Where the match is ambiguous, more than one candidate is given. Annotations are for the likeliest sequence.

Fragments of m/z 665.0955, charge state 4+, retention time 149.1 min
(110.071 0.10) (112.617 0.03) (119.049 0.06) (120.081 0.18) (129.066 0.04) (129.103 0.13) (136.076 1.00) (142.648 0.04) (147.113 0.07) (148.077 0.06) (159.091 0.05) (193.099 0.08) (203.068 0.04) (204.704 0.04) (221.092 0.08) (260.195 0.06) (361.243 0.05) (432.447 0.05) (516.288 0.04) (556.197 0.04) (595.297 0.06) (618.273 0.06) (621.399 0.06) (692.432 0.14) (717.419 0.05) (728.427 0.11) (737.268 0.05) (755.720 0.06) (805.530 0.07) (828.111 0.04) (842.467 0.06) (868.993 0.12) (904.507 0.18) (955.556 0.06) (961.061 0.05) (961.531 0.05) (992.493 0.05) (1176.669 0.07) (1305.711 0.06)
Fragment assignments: 136.076: immonium Y, 120.081: immonium F, 904.507: y16++, 692.432: y6, 129.103: y1-H2O, 868.993: y15++, 110.071: immonium H, 193.099: a2, 221.092: b2, 147.113: y1, 805.530: y7, 1176.669: y10, 1305.711: y11, 621.399: y5, 260.195: y2, 961.061: y17++, 717.419: y12++, 737.268: b7, 361.243: y3, 203.068: int(DS), 129.066: int(AG)
Candidate: YGDSGEQIAGFVKEFSHIAFLTIK, 99%
PTMs: none
Calculated monoisotopic mass: 2656.3537 Da
Cleavages seen: 13 of 23
Precursor neutral mass: 2656.353 Da
Stretches of unproven order: Y1-G2, D3-Q7, G10-V12, F15-H17, F20-L21

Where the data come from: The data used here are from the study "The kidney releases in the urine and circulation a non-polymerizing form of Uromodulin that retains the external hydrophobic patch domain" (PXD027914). Sample organism: Homo sapiens. Conditions of this sample: material: urine; method: Orbitrap Exploris 480, FAIMS 3 compensation voltages, 180 min gradient. The protease used was trypsin. Fragmentation technique: HCD.